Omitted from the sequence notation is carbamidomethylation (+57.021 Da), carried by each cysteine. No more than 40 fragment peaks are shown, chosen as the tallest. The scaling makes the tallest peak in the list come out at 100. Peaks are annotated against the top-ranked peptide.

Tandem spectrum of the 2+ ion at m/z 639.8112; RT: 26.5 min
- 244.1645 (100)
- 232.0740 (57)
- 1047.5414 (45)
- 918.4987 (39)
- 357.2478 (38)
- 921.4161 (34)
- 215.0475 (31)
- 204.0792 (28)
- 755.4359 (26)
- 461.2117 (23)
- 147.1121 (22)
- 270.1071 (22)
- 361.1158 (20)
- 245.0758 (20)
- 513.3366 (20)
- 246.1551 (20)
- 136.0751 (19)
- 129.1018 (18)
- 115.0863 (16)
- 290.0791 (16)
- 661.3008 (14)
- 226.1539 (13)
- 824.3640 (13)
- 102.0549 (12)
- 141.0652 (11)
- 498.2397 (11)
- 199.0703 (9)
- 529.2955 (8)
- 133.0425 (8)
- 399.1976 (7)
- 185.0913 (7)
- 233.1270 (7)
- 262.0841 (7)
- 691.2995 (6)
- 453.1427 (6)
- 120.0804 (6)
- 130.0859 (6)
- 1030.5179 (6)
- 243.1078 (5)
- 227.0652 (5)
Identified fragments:
244.1645	y2
232.0740	b2
1047.5414	y9
918.4987	y8
357.2478	y3
204.0792	a2
755.4359	y7
147.1121	y1
361.1158	b3
513.3366	y5
136.0751	immonium Y
129.1018	y1-18
290.0791	CE internal
226.1539	y2-18
102.0549	immonium E
133.0425	immonium C(cam)
399.1976	NQGV internal
262.0841	CE-28 internal
453.1427	CEY internal
130.0859	y1-17
1030.5179	y9-17
243.1078	NQ internal
Possible peptides:
- ACEYNQGVLPK (almost certain, 99%)
PTMs: only the fixed ones
Molecular formula: C55H87N15O18S
Mass error: +0.3 ppm
Bonds covered: 7 of 10
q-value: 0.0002
Source protein: Complement component 1 Q subcomponent-binding protein, mitochondrial-like (LOC116287896, A0A6P8H4V5)
Location: 174-184
Neutral mass: 1277.608 Da
Specificity: one end was not made by the enzyme

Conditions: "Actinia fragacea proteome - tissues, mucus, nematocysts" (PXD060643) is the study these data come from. Source organism: Actinia fragacea. Recorded for this sample: extract: SDT buffer protein extract, trypsin digest. Digestion of the proteins employed trypsin. The experiment used Q Exactive HF as its mass spectrometer.